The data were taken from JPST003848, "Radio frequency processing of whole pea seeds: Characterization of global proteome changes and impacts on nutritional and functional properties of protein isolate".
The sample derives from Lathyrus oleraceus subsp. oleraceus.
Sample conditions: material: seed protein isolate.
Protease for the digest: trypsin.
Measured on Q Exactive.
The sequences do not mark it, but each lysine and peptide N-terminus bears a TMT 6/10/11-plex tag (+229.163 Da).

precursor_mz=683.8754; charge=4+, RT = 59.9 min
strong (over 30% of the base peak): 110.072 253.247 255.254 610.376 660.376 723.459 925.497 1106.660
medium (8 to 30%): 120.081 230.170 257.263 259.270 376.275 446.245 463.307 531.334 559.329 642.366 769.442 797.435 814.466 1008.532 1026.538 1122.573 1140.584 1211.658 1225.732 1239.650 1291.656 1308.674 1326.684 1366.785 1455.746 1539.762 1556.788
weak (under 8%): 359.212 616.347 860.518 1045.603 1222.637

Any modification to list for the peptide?
No, there is none to report.

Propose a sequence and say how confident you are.
1. ESITHQTNVSFTIANHLFSK (confidence 99%)

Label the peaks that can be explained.
376.275 -> y1 | 463.307 -> y2 | 610.376 -> y3 | 723.459 -> y4 | 860.518 -> y5 | 1045.603 -> y7 | 359.212 -> b1 | 446.245 -> b2 | 559.329 -> b3 | 660.376 -> b4 | 797.435 -> b5 | 925.497 -> b6 | 1026.538 -> b7 | 1140.584 -> b8 | 1239.650 -> b9 | 1326.684 -> b10 | 642.366 -> b4-H2O | 1008.532 -> b7-H2O | 1122.573 -> b8-H2O | 1308.674 -> b10-H2O | 1455.746 -> b11-H2O | 1556.788 -> b12-H2O | 531.334 -> a3 | 769.442 -> a5 | 1211.658 -> a9 | 110.072 -> immonium H | 120.081 -> immonium F | 230.170 -> cleaved tag

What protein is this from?
Serpin domain-containing protein (KIW84_051541, A0A9D4WMC9, Pisum sativum), residues 5 to 24.

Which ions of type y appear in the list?
y1, y2, y3, y4, y5 and y7.

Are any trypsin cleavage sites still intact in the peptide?
No missed sites.